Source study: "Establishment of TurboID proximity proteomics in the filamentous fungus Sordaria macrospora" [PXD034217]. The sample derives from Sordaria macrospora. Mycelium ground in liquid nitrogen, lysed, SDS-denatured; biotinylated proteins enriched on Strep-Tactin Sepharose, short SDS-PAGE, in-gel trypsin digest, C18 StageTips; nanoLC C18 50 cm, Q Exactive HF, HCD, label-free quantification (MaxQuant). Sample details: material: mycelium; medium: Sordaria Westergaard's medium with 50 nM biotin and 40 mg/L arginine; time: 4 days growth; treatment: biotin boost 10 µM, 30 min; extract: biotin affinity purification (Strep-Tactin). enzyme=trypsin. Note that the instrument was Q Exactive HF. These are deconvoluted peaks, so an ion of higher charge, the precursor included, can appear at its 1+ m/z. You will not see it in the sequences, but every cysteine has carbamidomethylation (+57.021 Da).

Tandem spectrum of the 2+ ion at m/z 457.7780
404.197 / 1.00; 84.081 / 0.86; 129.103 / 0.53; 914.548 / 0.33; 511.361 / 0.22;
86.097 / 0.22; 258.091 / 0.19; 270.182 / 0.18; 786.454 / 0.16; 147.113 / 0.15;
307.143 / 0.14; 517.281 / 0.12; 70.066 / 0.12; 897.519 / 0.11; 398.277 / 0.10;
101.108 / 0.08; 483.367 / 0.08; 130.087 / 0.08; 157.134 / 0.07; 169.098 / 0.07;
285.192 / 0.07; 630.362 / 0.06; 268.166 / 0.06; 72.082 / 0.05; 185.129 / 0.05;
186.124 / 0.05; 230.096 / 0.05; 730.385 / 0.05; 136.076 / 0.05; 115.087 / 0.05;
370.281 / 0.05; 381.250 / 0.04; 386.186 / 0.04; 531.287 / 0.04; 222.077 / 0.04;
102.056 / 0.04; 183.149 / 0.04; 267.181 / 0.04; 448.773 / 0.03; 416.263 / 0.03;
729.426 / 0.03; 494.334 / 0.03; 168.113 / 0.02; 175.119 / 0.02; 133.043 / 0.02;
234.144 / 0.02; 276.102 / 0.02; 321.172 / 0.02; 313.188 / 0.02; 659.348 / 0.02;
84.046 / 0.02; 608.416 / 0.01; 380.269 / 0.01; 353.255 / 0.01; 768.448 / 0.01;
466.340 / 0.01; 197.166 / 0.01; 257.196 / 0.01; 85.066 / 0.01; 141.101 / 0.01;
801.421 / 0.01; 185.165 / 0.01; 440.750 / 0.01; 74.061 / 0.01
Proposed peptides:
#1 KGVIIPCK (confidence 99%)
Explained intensity: 87%
Cleavages seen: 7 of 7
Source protein: Biotin carboxylase (SMACR_09567, A0A8S8ZG96)
Precursor neutral mass: 913.541 Da
Order not shown by the fragments: none
Fragment annotation:
mz,ion
70.066,P immonium
72.082,V immonium
84.081,K-NH3 immonium
86.097,L/I immonium
101.108,a1
129.103,y1-H2O
130.087,y1-NH3
133.043,C(cam) immonium
147.113,y1
168.113,b2-H2O
169.098,b2-NH3
186.124,b2
230.096,int. PC-CO
257.196,a3
258.091,int. PC
267.181,b3-H2O
268.166,b3-NH3
270.182,int. GVI
285.192,b3
307.143,y2
370.281,a4
380.269,b4-H2O
381.250,b4-NH3
386.186,y3-H2O
398.277,b4
404.197,y3
448.773,p-H2O(2+)
483.367,a5
494.334,b5-NH3
511.361,b5
517.281,y4
608.416,b6
630.362,y5
729.426,y6
768.448,b7
786.454,y7
914.548,p